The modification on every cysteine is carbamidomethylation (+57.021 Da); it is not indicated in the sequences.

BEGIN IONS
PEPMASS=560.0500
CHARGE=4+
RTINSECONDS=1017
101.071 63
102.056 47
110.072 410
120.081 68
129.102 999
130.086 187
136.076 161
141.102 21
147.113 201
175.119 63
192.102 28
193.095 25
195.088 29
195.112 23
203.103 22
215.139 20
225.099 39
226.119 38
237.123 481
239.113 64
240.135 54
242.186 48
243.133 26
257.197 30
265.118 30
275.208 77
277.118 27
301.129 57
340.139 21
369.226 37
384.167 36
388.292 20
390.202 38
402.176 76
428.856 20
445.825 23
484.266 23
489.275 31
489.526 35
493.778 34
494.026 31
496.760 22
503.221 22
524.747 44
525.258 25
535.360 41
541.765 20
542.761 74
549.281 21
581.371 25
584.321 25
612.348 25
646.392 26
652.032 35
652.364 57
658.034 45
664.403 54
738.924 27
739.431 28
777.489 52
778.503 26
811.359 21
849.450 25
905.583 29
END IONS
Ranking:
- TYHTEKAEDKQKLEFLKK as its M+1 isotope 0.75
- TYHTEKAEDKQ(+0.98)KLEFLKK 0.15
Either deamidation, or the instrument picked a heavier isotope.
Neutral mass: 2236.171 Da (M+1 peak)
Peak annotations for the leading candidate: 129.102 y1-H2O; 237.123 a2; 110.072 imm H; 147.113 y1; 130.086 y1-NH3; 136.076 imm Y; 275.208 y2; 402.176 b3; 120.081 imm F; 239.113 int HT; 101.071 imm Q; 301.129 int YH; 664.403 y5; 777.489 y6; 242.186 int KL; 102.056 imm E; 658.034 y16+++; 535.360 y4; 390.202 int LEF; 384.167 b3-H2O; 493.778 y16++++; 494.026 y16++++ 13C; 257.197 y2-H2O; 265.118 b2; 905.583 y7; 739.431 y12++ 13C; 738.924 y12++; 277.118 int EF; 243.133 int LE; 646.392 y5-H2O; 581.371 y9++; 612.348 y15+++; 503.221 b4; 215.139 int LE-CO; 388.292 y3

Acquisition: Sample source (organism): Homo sapiens. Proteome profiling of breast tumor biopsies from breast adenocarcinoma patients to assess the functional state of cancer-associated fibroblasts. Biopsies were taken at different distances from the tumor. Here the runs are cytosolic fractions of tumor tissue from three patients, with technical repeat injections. Proteolysis was carried out with trypsin. The method of fragmentation was HCD.